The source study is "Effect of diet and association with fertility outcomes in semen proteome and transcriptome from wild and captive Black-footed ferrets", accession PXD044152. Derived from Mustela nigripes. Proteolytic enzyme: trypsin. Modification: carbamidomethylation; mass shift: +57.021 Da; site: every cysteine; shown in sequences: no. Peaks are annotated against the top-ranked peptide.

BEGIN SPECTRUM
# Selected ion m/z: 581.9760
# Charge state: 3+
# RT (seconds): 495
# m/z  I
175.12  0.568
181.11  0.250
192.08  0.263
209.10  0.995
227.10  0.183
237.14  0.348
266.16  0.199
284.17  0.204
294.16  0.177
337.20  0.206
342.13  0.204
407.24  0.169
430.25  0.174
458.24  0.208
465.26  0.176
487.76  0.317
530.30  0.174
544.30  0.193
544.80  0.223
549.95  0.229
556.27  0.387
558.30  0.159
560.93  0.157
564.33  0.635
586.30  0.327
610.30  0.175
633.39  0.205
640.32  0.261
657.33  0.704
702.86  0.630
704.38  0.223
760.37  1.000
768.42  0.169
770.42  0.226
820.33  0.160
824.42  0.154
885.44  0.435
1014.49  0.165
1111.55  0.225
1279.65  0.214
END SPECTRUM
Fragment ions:
* 284.17 = y2
* 458.24 = y4
* 586.30 = y5
* 657.33 = y6
* 770.42 = y7
* 885.44 = y8
* 1014.49 = y9
* 1111.55 = y10
* 556.27 = y10++
* 1279.65 = y12
* 640.32 = y12++
* 704.38 = y13++
* 768.42 = y14++
* 558.30 = y15+++
* 209.10 = b2
* 337.20 = b3
* 633.39 = b6
* 430.25 = b8++
* 487.76 = b9++
* 544.30 = b10++
* 266.16 = y2-H2O
* 181.11 = a2
* 227.10 = internal PE
* 342.13 = internal PED
Proposed sequence: AHKKPAPEDLAQSSHK [99%]
PTMs: none; Monoisotopic mass: 1742.9064 Da; Matched intensity: 57%; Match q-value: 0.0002; From protein: IQ domain-containing protein N (IQCN, A0A8U0S9D6); Order not shown by the fragments: P5-A6, H15-K16